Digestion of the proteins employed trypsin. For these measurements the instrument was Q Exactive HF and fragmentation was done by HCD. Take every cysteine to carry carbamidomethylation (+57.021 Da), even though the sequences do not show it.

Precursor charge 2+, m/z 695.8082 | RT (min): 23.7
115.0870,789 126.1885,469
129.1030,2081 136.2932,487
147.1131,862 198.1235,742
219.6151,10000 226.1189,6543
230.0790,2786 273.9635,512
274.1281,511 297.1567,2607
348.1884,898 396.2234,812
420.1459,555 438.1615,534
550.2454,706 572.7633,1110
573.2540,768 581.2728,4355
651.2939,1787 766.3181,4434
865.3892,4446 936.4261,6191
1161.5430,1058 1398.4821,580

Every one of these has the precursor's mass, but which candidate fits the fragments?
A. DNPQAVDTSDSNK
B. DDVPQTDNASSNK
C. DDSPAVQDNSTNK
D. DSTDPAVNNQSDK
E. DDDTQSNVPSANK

Answer: A
Matched ions (b and y): 10 for A, 2 for B, 1 for C, 1 for D and 1 for E.

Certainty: 0.99
Marked peaks: {"129.10": "y1-H2O", "147.11": "y1", "198.12": "int PQ-CO", "226.12": "int PQ", "230.08": "b2", "297.16": "int PQA", "348.19": "y3", "396.22": "int PQAV", "438.16": "b4-NH3", "550.25": "y5", "572.76": "y11-NH3^2", "581.27": "y11^2", "651.29": "y6", "766.32": "y7", "865.39": "y8", "936.43": "y9", "1161.54": "y11"}